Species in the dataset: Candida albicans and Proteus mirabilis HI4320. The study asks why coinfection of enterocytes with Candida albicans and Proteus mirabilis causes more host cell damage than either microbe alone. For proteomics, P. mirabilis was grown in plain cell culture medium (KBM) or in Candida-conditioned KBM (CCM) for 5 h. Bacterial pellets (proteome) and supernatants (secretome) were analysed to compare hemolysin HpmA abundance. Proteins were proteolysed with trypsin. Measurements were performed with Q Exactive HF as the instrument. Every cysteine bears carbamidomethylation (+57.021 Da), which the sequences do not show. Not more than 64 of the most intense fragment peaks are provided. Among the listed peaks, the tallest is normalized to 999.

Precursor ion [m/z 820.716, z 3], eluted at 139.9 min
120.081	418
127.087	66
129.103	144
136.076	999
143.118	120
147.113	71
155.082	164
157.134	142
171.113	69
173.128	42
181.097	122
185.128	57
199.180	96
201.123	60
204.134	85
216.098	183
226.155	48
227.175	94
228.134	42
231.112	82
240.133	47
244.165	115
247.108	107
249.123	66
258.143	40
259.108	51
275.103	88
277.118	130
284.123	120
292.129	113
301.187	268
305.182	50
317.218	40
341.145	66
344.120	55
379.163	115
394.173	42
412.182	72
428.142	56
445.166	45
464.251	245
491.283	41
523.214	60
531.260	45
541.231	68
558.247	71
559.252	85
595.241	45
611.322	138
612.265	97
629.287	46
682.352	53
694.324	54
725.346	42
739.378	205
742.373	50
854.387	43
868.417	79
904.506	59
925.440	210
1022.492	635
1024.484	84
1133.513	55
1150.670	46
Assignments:
  120.081 immonium F
  127.087 int PG-CO
  129.103 y1-H2O
  136.076 immonium Y
  147.113 y1
  155.082 int PG
  157.134 a2
  185.128 b2
  226.155 y2-H2O
  228.134 int NI
  244.165 y2
  249.123 int EF-CO
  259.108 int EF-H2O
  277.118 int EF
  284.123 int PGE
  292.129 int YQ
  301.187 y3
  341.145 int PGEG
  344.120 int DNN
  412.182 int QPGE
  445.166 int TDNN
  464.251 y4
  559.252 int PGEGAF
  611.322 y5
  612.265 b6-NH3
  629.287 b6
  682.352 y6
  725.346 b7-NH3
  739.378 y7
  742.373 b7
  854.387 b8-NH3
  868.417 y8
  925.440 y9
  1022.492 y10
  1133.513 y11-NH3
Peptide: ALTDNNIEFEYQPGEGAFYGPK (99%)
Mods: none; Calculated mass: 2459.1281 Da; Matched intensity: 71%; Cleavages seen: 13 of 21; From protein: Threonine--tRNA ligase (thrS, B4ETK6); Position in protein: 444-465; Species: Proteus mirabilis; Observed mass: 2459.126 Da; Order taken from the database: A1-L2, T3-N6, E8-Q12